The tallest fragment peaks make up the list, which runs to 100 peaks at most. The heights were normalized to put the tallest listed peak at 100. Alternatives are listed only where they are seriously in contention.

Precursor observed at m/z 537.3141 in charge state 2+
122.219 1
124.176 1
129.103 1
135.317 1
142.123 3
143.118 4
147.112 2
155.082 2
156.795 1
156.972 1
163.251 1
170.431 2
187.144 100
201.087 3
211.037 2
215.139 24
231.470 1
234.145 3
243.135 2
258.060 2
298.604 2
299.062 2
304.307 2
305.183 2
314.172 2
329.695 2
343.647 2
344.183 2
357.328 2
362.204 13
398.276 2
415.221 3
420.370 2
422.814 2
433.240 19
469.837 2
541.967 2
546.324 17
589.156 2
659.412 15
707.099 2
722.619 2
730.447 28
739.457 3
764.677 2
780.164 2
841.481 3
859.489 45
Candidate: TLEALLAGASK
Confidence in the match: confident
Not ruled out: nothing close
PTMs: none | Theoretical neutral mass: 1072.6128 Da | Error: +0.8 ppm | Intensity explained: 83% | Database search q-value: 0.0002 | Protein: Superoxide dismutase (THSYN_20405, A0A2K8UBW3) | Residues: 96-106 | Measured neutral mass: 1072.614 Da | Stretches of unproven order: T1-L2
Interpreted peaks: 129.103 y1-H2O, 147.112 y1, 187.144 a2, 201.087 internal EA, 215.139 b2, 234.145 y2, 243.135 internal LE, 305.183 y3, 314.172 internal LEA, 344.183 b3, 362.204 y4, 415.221 b4, 433.240 y5, 546.324 y6, 659.412 y7, 730.447 y8, 841.481 y9-H2O, 859.489 y9

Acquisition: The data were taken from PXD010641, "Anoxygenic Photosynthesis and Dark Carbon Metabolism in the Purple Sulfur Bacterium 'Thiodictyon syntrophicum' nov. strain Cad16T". Material from Candidatus Thiodictyon syntrophicum str. Cad16 was analysed. Sample conditions: strain: Cad16T; genome: GCA_002813775.1; material: cells from in situ dialysis bag culture; medium: autotrophic Pfennig's medium II; setting: Lake Cadagno chemocline, in situ. The protein sample was treated with trypsin for digestion. Acquisition: HCD on Q Exactive.